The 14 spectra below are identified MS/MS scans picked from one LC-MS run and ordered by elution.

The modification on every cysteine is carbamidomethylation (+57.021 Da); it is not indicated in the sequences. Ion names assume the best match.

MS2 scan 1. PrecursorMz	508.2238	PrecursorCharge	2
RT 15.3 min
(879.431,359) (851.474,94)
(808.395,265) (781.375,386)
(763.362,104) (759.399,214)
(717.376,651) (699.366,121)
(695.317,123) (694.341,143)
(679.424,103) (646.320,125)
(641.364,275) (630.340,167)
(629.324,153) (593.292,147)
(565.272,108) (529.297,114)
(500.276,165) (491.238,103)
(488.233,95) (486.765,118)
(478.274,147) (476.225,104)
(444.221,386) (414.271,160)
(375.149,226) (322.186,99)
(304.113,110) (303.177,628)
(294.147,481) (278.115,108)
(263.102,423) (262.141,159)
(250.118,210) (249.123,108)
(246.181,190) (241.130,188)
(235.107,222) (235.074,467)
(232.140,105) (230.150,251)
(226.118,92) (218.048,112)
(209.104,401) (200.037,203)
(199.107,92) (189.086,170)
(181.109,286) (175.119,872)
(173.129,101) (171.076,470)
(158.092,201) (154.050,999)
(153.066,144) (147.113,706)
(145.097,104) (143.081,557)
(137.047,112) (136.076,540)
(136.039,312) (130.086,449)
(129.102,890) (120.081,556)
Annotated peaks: 147.113 y1 | 294.147 y2 | 478.274 y4 | 593.292 y5 | 694.341 y6 | 781.375 y7 | 235.074 b2 | 129.102 y1-18 | 130.086 y1-17 | 230.150 y2-64 | 414.271 y4-64 | 529.297 y5-64 | 717.376 y7-64 | 763.362 y7-18 | 171.076 b2-64 | 476.225 prec-64^2
Sequences that fit:
1) SM(+15.99)STDALM(+15.99)K: 99%
Mass error: -3.1 ppm
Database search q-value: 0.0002

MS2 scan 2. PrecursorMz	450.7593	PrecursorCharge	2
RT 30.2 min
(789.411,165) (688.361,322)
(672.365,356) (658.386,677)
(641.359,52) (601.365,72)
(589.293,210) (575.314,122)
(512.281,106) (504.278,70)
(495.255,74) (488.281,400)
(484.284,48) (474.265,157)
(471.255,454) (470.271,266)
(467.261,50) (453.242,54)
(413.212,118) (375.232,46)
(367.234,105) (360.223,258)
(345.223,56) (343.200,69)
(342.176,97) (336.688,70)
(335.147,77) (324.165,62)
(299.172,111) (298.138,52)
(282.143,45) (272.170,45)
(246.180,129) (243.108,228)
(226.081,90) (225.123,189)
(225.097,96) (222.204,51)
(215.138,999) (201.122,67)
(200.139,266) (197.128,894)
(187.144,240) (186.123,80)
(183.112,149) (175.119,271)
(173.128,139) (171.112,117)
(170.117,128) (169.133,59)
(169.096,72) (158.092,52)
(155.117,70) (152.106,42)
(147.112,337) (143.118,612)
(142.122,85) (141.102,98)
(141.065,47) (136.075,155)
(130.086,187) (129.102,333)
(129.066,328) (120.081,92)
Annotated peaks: 147.112 y1 | 246.180 y2 | 360.223 y3 | 488.281 y4 | 601.365 y5 | 658.386 y6 | 129.102 y1-18 | 130.086 y1-17 | 343.200 y3-17 | 470.271 y4-18 | 471.255 y4-17 | 641.359 y6-17 | 225.123 b2-18 | 282.143 b3-18 | 215.138 a2 | 299.172 GIQ internal | 342.176 QNV internal | 413.212 GIQN internal
Sequences that fit:
1) EIGIQNVK: 99%
Mass error: -4.0 ppm
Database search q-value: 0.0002

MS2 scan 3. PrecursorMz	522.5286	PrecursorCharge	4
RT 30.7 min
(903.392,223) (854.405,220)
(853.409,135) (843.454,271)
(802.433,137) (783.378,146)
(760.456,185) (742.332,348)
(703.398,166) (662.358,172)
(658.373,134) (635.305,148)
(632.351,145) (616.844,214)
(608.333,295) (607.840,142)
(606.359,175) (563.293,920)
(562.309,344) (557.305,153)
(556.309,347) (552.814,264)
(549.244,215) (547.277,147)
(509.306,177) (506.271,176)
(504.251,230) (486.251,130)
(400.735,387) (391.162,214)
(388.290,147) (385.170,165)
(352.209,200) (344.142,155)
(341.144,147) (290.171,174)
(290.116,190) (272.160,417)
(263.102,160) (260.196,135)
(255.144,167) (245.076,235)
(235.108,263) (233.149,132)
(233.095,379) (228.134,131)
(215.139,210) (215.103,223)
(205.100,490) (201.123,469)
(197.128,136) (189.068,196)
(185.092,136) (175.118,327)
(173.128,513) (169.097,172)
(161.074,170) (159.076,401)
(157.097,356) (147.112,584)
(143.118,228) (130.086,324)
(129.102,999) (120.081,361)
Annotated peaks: 147.112 y1 | 388.290 y3 | 760.456 y6 | 552.814 y10^2 | 616.844 y11^2 | 802.433 y16^2 | 197.128 b2 | 742.332 b9 | 129.102 y1-18 | 130.086 y1-17 | 607.840 y11-18^2 | 608.333 y11-17^2
Sequences that fit:
1) VPSAESGGGLQSSAVKEDLKK: 99%
Mass error: -2.5 ppm
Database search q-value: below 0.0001

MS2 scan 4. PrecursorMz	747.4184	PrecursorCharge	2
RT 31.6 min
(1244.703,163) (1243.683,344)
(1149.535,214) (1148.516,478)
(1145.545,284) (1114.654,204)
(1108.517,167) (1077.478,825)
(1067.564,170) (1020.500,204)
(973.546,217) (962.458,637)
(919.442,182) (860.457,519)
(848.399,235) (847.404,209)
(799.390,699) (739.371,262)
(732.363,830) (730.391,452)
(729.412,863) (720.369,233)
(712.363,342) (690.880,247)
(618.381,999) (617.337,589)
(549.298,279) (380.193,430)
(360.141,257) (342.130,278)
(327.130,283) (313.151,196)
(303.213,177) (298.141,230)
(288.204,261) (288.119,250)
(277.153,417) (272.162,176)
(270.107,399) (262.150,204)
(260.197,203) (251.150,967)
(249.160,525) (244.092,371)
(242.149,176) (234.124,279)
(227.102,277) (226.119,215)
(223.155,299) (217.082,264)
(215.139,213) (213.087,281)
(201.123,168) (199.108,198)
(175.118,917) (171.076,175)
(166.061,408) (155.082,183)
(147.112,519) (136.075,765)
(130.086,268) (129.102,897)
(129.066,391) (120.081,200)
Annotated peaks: 147.112 y1 | 260.197 y2 | 1114.654 y9 | 1243.683 y10 | 690.880 y11^2 | 251.150 b2 | 380.193 b3 | 129.102 y1-18 | 130.086 y1-17 | 223.155 a2
Sequences that fit:
1) LHELEKENLQLK: 90%
Mass error: -1.8 ppm
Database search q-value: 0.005
Likely co-fragmented peptide: GADTADYSYSTVSR (2+), giving 129.066 b2 | 175.118 y1 | 244.092 b3 | 262.150 y2 | 549.298 y5 | 712.363 y6 | 799.390 y7 | 962.458 y8 | 1077.478 y9 | 1148.516 y10

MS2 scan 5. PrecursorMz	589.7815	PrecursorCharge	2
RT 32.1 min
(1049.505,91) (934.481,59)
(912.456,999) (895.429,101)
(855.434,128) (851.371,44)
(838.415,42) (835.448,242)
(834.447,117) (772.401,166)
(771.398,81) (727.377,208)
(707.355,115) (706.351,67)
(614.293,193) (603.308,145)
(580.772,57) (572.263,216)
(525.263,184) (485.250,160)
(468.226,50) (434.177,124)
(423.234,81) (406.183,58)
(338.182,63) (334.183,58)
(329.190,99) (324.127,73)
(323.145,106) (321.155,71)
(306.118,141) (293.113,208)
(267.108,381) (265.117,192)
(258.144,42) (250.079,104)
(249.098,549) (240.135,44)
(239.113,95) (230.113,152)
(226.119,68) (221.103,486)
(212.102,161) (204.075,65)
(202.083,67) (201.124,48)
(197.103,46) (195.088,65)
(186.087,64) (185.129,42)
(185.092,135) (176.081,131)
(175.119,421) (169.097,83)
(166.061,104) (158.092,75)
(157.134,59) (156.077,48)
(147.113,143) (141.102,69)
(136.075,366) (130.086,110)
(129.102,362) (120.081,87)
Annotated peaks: 175.119 y1 | 338.182 y2 | 485.250 y3 | 614.293 y4 | 727.377 y5 | 855.434 y6 | 912.456 y7 | 1049.505 y8 | 525.263 y8^2 | 267.108 b2 | 324.127 b3 | 158.092 y1-17 | 321.155 y2-17 | 468.226 y3-17 | 838.415 y6-17 | 895.429 y7-17 | 249.098 b2-18 | 306.118 b3-18 | 434.177 b4-18 | 239.113 a2 | 580.772 prec-18^2 | 186.087 GQ internal | 195.088 HG internal | 323.145 HGQ internal | 120.081 F immonium | 136.075 Y immonium
Sequences that fit:
1) EHGQIEFYR: 99%
Mass error: -2.7 ppm
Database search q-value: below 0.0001

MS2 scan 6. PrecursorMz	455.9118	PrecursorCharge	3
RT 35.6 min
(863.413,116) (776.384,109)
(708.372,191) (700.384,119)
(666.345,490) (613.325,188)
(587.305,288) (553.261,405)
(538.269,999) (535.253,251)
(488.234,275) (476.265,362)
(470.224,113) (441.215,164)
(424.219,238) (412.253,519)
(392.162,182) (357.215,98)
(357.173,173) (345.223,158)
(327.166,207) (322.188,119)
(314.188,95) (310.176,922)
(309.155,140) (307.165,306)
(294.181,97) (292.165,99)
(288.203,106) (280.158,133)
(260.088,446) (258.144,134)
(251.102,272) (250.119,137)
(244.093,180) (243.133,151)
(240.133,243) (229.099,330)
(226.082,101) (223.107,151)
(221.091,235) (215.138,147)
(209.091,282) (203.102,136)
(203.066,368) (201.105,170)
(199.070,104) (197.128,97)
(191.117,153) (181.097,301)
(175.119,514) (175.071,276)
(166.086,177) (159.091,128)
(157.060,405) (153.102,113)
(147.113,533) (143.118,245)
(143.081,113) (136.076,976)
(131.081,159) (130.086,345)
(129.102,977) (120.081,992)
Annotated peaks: 147.113 y1 | 310.176 y2 | 424.219 y3 | 553.261 y4 | 666.345 y5 | 488.234 b4 | 587.305 b5 | 700.384 b6 | 129.102 y1-18 | 130.086 y1-17 | 292.165 y2-18 | 535.253 y4-18 | 470.224 b4-18 | 203.102 a2 | 357.215 KEV internal | 136.076 Y immonium
Sequences that fit:
1) TEKEVLLENYK: 99%
Mass error: -3.8 ppm
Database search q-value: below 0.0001

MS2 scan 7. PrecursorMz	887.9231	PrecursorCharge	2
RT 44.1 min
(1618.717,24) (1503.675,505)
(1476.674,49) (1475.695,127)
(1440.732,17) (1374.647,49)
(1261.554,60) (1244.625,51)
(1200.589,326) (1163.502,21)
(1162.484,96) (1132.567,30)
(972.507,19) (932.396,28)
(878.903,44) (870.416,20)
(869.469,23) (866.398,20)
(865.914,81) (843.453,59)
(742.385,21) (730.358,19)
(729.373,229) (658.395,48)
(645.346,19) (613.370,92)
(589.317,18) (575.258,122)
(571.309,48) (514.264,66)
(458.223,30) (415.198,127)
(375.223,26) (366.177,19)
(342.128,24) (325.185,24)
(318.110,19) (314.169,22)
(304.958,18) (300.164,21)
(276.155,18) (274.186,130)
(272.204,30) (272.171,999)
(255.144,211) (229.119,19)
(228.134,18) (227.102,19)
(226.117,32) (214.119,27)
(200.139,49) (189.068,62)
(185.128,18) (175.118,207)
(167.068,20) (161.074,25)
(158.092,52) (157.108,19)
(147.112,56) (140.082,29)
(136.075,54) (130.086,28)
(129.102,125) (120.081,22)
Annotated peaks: 175.118 y1 | 272.171 y2 | 613.370 y5 | 843.453 y7 | 972.507 y8 | 1200.589 y10 | 729.373 y12^2 | 189.068 b2 | 318.110 b3 | 575.258 b5 | 932.396 b8 | 1162.484 b10 | 1261.554 b11 | 1374.647 b12 | 1503.675 b13 | 157.108 y1-18 | 158.092 y1-17 | 255.144 y2-17 | 161.074 a2 | 227.102 EP internal | 229.119 EV internal
Sequences that fit:
1) GMETRPMETEVLEPR: 99%
Mass error: -4.1 ppm
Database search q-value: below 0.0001

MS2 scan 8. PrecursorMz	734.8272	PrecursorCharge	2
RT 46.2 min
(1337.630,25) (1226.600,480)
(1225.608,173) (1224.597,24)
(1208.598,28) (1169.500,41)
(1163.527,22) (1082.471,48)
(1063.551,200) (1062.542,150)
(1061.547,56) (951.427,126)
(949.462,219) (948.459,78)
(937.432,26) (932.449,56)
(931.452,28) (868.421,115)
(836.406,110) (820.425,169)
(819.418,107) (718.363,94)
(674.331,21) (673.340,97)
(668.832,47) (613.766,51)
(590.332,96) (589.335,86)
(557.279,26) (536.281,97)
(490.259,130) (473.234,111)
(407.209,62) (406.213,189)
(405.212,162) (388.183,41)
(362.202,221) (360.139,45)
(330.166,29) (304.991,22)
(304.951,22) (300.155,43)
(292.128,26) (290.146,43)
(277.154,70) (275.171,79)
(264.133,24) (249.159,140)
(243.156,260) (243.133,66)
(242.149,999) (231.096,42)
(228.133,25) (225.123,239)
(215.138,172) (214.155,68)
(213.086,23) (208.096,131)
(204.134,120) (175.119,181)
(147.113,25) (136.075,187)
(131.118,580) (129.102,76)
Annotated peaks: 175.119 y1 | 290.146 y2 | 536.281 y4 | 673.340 y5 | 836.406 y6 | 951.427 y7 | 1082.471 y8 | 1169.500 y9 | 613.766 y10^2 | 243.133 b2 | 300.155 b3 | 225.123 b2-18 | 215.138 a2 | 136.075 Y immonium
Sequences that fit:
1) LEGSMDYHFVDR: 99%
Mass error: -3.7 ppm
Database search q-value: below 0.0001
Likely co-fragmented peptide: LQYLETEVQSAGK (2+), giving 147.113 y1 | 204.134 y2 | 242.149 b2 | 275.171 y3 | 362.202 y4 | 405.212 b3 | 490.259 y5 | 819.418 y8 | 948.459 y9 | 1061.547 y10

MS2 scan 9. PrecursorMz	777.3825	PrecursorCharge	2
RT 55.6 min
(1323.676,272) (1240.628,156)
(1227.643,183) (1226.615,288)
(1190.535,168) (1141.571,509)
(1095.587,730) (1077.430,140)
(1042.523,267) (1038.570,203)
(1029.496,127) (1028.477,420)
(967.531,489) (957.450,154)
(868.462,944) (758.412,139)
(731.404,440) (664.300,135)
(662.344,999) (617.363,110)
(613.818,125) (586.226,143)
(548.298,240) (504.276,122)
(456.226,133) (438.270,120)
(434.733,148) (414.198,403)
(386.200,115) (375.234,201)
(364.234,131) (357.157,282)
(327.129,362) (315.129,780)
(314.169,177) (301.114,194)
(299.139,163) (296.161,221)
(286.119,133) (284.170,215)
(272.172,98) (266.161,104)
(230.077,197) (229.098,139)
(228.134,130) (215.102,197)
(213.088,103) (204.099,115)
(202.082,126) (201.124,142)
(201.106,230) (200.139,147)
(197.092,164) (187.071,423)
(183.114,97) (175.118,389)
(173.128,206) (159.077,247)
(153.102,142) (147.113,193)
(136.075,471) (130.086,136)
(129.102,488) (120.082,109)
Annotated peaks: 175.118 y1 | 375.234 y3 | 504.276 y4 | 617.363 y5 | 731.404 y6 | 868.462 y7 | 434.733 y7^2 | 967.531 y8 | 1038.570 y9 | 1095.587 y10 | 548.298 y10^2 | 613.818 y11^2 | 1323.676 y12 | 662.344 y12^2 | 230.077 b2 | 327.129 b3 | 586.226 b6 | 202.082 a2 | 173.128 SL-28 internal | 183.114 SL-18 internal | 200.139 NI-28 internal | 201.106 PM-28 internal | 201.124 SL internal | 213.088 DP internal | 228.134 NI internal | 229.098 PM internal | 286.119 PMG internal | 357.157 PMGA internal | 456.226 PMGAV internal
Sequences that fit:
1) NDPMGAVHNIESLR with an M+1 precursor: 90%

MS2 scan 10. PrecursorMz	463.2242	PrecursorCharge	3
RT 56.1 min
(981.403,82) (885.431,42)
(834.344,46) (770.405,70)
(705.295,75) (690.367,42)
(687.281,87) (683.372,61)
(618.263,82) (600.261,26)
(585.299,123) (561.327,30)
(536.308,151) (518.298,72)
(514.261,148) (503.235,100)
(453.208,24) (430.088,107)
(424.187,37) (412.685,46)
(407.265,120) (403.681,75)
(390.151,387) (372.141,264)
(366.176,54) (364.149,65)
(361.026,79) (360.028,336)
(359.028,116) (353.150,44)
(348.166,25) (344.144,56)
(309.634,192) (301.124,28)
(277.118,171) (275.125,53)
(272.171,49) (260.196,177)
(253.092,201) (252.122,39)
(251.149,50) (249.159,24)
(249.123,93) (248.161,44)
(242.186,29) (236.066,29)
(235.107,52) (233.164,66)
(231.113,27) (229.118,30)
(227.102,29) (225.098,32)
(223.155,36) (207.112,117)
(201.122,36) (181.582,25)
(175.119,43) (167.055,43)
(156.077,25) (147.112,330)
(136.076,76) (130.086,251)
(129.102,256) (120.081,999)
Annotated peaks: 147.112 y1 | 260.196 y2 | 407.265 y3 | 536.308 y4 | 683.372 y5 | 770.405 y6 | 885.431 y7 | 253.092 b2 | 390.151 b3 | 503.235 b4 | 252.122 b4^2 | 618.263 b5 | 309.634 b5^2 | 705.295 b6 | 353.150 b6^2 | 981.403 b8 | 129.102 y1-18 | 130.086 y1-17 | 242.186 y2-18 | 518.298 y4-18 | 372.141 b3-18 | 687.281 b6-18 | 344.144 b6-18^2 | 834.344 b7-18 | 225.098 a2 | 201.122 LD-28 internal | 207.112 SF-28 internal | 223.155 HL-28 internal | 229.118 LD internal | 235.107 SF internal | 249.123 FE-28 internal | 251.149 HL internal | 275.125 HH internal | 277.118 FE internal | 364.149 SFE internal | 366.176 HLD internal | 424.187 FEF internal | 453.208 HLDS internal | 120.081 F immonium
Sequences that fit:
1) DHHLDSFEFLK: 99%
Mass error: -4.3 ppm
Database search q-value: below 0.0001

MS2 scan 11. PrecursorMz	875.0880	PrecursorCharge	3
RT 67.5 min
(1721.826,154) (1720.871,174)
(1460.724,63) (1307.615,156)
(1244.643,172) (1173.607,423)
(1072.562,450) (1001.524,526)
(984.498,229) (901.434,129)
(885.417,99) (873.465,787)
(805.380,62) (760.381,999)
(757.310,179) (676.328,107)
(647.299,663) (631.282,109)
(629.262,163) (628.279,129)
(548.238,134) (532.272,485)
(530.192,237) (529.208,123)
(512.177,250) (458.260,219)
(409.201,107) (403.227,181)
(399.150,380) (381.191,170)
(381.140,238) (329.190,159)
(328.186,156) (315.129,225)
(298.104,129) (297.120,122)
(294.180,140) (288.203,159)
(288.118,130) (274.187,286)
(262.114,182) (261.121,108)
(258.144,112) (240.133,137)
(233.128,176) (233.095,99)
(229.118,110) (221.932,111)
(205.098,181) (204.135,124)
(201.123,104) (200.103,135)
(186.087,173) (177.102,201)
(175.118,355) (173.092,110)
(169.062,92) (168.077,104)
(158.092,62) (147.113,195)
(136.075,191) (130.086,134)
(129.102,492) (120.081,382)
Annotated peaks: 175.118 y1 | 274.187 y2 | 403.227 y3 | 532.272 y4 | 647.299 y5 | 760.381 y6 | 873.465 y7 | 1001.524 y8 | 1072.562 y9 | 1173.607 y10 | 1244.643 y11 | 1460.724 y13 | 186.087 b2 | 315.129 b3 | 984.498 y8-17 | 168.077 b2-18 | 169.062 b2-17 | 297.120 b3-18 | 298.104 b3-17 | 399.150 b4-17 | 529.208 b5-18 | 530.192 b5-17 | 628.279 b6-18 | 629.262 b6-17 | 757.310 b7-18 | 885.417 b8-18 | 158.092 a2 | 173.092 AT internal | 200.103 AQ internal | 201.123 VE-28 internal | 205.098 TM-28 internal | 229.118 VE internal | 233.095 TM internal | 233.128 PY-28 internal | 240.133 EK-18 internal | 258.144 EK internal | 261.121 PY internal | 288.118 GET internal | 136.075 Y immonium
Sequences that fit:
1) QGETMVEKPYSEATAQLIDEEVR: 99%
Mass error: -2.3 ppm
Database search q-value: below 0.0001

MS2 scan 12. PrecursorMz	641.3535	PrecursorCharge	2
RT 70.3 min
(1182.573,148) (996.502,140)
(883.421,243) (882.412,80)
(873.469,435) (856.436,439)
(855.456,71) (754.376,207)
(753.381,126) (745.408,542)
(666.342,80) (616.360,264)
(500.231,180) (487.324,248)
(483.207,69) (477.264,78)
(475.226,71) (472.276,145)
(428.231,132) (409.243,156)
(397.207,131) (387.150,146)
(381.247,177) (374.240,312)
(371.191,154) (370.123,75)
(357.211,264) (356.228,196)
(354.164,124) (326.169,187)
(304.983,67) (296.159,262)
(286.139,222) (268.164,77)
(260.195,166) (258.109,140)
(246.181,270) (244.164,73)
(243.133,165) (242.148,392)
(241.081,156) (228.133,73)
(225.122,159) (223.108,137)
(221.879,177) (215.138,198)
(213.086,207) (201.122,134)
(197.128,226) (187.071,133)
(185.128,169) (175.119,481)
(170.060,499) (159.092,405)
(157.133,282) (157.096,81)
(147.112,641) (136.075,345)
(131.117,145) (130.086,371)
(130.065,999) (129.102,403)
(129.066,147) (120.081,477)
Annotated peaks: 147.112 y1 | 246.181 y2 | 374.240 y3 | 487.324 y4 | 616.360 y5 | 745.408 y6 | 873.469 y7 | 225.122 b2 | 296.159 b3 | 409.243 b4 | 666.342 b6 | 129.102 y1-18 | 130.086 y1-17 | 356.228 y3-18 | 357.211 y3-17 | 855.456 y7-18 | 856.436 y7-17 | 428.231 y7-18^2 | 197.128 a2 | 268.164 a3 | 381.247 a4 | 371.191 LQE internal | 387.150 QEE internal | 500.231 LQEE internal
Sequences that fit:
1) (-17.03)-QLALQEEIQVK: 99%
Mass error: -4.0 ppm
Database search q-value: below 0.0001

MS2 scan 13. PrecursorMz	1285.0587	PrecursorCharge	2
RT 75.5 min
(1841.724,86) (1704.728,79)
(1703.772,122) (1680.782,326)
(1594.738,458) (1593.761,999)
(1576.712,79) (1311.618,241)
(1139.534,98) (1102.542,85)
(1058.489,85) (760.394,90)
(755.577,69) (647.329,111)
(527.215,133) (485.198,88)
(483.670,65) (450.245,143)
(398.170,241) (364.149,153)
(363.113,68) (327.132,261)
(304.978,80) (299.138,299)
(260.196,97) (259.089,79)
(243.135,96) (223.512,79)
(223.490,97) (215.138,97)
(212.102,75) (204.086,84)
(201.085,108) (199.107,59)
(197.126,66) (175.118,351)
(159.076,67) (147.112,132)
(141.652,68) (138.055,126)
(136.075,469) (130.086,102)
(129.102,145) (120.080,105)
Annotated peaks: 147.112 y1 | 260.196 y2 | 647.329 y5 | 760.394 y6 | 1311.618 y11 | 1593.761 y14 | 1680.782 y15 | 327.132 b2 | 398.170 b3 | 527.215 b4 | 129.102 y1-18 | 130.086 y1-17 | 1576.712 y14-17 | 299.138 a2 | 159.076 AS internal | 201.085 AE internal | 215.138 LE-28 internal | 243.135 LE internal | 259.089 EE internal | 363.113 MCA internal | 364.149 YAE internal | 485.198 PGQSD internal | 120.080 F immonium | 136.075 Y immonium
Sequences that fit:
1) YYAEMCASPGQSDTTFLEEELK: 90%
Mass error: -0.3 ppm
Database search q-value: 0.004

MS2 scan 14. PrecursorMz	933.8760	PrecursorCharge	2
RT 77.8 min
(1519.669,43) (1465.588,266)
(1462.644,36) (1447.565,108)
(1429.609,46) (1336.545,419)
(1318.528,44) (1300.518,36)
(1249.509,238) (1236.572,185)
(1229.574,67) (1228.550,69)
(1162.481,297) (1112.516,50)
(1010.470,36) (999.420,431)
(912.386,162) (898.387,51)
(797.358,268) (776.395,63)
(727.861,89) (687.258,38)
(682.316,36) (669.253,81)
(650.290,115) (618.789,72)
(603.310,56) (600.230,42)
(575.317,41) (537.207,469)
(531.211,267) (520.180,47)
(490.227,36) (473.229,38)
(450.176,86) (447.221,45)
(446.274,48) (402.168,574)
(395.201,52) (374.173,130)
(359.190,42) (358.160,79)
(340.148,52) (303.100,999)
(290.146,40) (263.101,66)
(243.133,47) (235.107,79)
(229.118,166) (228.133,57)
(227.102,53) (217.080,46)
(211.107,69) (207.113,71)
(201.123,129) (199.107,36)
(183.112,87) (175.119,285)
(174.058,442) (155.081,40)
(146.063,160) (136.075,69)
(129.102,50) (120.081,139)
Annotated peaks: 175.119 y1 | 290.146 y2 | 450.176 y3 | 537.207 y4 | 650.290 y5 | 797.358 y6 | 912.386 y7 | 999.420 y8 | 1162.481 y9 | 1249.509 y10 | 1336.545 y11 | 1465.588 y12 | 174.058 b1 | 303.100 b2 | 402.168 b3 | 531.211 b4 | 520.180 y4-17 | 1318.528 y11-18 | 1447.565 y12-18 | 600.230 b5-18 | 687.258 b6-18 | 146.063 a1 | 374.173 a3 | 183.112 IS-18 internal | 201.123 IS internal | 211.107 EV-18 internal | 217.080 ES internal | 229.118 EV internal | 235.107 DF-28 internal | 263.101 DF internal | 340.148 EVE-18 internal | 358.160 EVE internal | 120.081 F immonium | 136.075 Y immonium
Sequences that fit:
1) (+42.01)-MEVESSYSDFISCDR: 99%
Mass error: -3.9 ppm
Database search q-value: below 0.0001

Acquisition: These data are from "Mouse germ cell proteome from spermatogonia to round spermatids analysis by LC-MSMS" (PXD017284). The sample was taken from Mus musculus. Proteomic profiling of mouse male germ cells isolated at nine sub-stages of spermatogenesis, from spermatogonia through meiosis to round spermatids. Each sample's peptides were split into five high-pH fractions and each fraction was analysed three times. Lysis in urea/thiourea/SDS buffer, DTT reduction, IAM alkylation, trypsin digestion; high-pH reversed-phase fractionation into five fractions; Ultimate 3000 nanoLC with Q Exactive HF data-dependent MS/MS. Sample conditions: material: male germ cells; time: round spermatids; fraction: fraction 1. The enzyme used for digestion was trypsin. The instrument in this experiment was Q Exactive HF; ions were fragmented by HCD.